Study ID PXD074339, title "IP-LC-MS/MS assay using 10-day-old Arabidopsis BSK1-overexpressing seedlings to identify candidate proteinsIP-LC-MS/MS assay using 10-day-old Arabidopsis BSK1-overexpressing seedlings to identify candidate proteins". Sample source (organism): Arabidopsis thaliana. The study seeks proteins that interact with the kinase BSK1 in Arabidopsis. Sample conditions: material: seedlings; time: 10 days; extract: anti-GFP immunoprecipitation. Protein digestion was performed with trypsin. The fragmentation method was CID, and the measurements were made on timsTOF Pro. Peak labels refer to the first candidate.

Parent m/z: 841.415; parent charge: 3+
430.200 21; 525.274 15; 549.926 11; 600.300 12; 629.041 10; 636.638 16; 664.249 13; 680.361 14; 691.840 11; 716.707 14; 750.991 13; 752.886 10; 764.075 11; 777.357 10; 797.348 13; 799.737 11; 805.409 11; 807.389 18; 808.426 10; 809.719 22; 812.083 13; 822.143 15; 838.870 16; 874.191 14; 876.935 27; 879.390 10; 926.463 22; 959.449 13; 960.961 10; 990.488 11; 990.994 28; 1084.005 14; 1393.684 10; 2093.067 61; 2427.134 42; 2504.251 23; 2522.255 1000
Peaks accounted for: 990.488 [y17++], 2093.067 [y18+ +L], 430.200 [b5+], 600.300 [b12++], 525.274 [b6-H2O+]
Sequences that fit:
- GADSVLEVNKADYDAC(+57.02)NTKNPIK - 60%